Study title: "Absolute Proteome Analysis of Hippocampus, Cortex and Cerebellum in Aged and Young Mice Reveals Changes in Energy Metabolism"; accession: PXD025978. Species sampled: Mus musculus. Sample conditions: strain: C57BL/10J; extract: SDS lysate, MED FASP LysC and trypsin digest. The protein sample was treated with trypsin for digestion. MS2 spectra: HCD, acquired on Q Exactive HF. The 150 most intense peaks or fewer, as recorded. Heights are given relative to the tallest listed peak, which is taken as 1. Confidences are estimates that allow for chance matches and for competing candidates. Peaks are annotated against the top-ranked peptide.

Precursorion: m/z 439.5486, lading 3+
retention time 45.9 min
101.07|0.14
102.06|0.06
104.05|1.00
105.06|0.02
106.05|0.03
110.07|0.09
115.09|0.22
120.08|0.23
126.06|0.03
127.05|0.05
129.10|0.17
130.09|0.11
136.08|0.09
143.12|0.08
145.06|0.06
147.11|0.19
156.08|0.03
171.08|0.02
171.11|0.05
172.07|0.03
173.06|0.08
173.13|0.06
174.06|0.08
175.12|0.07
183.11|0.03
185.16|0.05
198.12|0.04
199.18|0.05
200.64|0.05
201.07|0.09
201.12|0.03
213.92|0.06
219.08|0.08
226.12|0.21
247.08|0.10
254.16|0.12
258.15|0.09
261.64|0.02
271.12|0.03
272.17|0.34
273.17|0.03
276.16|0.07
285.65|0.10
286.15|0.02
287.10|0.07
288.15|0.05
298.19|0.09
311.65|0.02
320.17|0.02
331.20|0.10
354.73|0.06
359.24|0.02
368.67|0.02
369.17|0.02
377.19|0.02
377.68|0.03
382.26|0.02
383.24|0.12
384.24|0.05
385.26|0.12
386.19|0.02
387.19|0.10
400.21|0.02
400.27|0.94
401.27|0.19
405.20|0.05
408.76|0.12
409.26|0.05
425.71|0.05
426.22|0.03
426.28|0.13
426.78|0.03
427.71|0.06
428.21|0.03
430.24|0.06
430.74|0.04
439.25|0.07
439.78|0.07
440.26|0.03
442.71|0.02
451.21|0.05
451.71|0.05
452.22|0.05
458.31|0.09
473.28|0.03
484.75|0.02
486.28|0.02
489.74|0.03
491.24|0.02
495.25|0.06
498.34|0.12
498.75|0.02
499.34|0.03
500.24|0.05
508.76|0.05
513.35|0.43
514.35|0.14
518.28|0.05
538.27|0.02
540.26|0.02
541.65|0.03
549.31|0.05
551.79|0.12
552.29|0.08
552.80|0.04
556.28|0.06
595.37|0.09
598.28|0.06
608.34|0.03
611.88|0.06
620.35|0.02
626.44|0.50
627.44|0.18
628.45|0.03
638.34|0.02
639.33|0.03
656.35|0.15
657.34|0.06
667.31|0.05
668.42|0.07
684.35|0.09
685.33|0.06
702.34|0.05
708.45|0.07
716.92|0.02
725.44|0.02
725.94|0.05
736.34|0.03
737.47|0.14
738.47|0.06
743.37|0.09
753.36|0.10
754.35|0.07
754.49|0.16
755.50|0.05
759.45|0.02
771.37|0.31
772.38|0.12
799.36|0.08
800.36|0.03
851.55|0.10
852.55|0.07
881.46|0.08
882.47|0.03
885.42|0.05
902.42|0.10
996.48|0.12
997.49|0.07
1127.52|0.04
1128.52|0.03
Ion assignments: 147.11 y1 +K, 276.16 y2 +E, 405.20 y3 +E, 518.28 y4 +I, 288.15 b2 +MR, 451.21 b3 +Y, 598.28 b4 +F, 799.36 b6 +SN, 129.10 y1-H2O, 130.09 y1-NH3, 258.15 y2-H2O, 387.19 y3-H2O, 702.34 y6-NH3, 271.12 b2-NH3, 667.31 b5-H2O, 102.06 immonium E, 104.05 immonium M, 120.08 immonium F, 136.08 immonium Y, 105.06 immonium M M+1, 800.36 b6 M+1
Candidate: MRYFSNIEEK
Reliability: near certain, 99%
Molecular formula: C58H89N15O18S; Theoretical neutral mass: 1315.6231 Da; Precursor error: +0.7 ppm; Explained intensity: 20%; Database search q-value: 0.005; From protein: Iron-sulfur cluster co-chaperone protein HscB (Hscb, Q8K3A0)
Likely co-fragmented peptide: MDGNLRQSPQLLPRK, charge 4, m/z 439.00; its peaks: 247.08 b2, 400.27 y3, 513.35 y4, 626.44 y5, 754.49 y6, 851.55 y7, 902.42 b8